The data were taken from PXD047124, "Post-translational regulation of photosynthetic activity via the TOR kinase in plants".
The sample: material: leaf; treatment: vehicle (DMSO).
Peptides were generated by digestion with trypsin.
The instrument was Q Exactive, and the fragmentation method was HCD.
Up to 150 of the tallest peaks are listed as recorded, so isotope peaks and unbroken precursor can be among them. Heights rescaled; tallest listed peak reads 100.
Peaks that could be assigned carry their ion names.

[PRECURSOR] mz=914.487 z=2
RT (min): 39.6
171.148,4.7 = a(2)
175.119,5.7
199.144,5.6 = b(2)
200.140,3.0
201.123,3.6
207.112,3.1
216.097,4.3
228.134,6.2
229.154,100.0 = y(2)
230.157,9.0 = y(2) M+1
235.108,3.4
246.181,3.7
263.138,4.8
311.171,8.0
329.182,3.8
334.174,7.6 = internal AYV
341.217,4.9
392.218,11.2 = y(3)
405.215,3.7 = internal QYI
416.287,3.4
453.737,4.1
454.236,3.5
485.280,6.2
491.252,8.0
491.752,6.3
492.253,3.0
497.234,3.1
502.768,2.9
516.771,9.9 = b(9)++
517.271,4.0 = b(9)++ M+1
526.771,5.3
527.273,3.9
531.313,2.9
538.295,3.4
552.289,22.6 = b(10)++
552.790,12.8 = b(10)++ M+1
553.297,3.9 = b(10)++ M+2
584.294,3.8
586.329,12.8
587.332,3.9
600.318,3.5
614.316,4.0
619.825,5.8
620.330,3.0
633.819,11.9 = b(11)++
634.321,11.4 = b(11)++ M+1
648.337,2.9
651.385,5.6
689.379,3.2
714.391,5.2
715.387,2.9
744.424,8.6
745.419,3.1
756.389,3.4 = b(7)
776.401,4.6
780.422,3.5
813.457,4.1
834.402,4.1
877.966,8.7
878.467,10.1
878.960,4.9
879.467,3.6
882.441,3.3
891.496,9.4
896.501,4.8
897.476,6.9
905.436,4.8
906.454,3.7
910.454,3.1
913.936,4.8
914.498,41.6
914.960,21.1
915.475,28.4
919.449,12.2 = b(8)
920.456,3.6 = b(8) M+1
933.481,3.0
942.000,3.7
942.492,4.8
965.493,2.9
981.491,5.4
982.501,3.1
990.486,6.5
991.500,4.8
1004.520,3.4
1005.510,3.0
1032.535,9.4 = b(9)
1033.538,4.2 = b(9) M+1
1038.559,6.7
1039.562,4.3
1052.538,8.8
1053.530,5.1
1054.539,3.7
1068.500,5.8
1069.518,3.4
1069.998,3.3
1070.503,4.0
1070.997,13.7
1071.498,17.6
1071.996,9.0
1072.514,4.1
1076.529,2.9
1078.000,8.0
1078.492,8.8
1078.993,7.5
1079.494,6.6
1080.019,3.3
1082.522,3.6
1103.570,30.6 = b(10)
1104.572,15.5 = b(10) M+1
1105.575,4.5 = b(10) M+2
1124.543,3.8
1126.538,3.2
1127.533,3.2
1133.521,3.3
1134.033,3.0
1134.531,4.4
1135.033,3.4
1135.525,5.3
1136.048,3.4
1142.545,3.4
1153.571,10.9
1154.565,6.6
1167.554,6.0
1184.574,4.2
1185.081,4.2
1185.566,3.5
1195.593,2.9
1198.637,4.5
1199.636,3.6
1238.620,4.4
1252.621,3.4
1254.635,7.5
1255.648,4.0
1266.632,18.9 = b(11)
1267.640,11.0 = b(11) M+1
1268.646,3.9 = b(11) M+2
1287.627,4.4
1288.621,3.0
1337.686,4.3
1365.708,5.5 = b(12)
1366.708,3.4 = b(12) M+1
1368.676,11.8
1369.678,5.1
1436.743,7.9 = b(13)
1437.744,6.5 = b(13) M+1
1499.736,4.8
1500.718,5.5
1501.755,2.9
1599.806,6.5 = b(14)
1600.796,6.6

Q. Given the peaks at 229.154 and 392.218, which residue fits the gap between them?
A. They sit 163.064 apart, and that matches tyrosine (Y) (residue mass 163.063).

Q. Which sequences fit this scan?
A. VVGEKDQYIAYVAYPL [very likely]

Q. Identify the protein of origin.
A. Ribulose bisphosphate carboxylase large chain (rbcL, Q3C1J4, Nicotiana sylvestris), residues 90 to 105; it is shared, with other genes numbering 2.

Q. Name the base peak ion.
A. m/z 229.154 = y(2); the last 2 residues (PL), charge 1+.

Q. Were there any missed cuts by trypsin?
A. Total missed: 1 (after K5).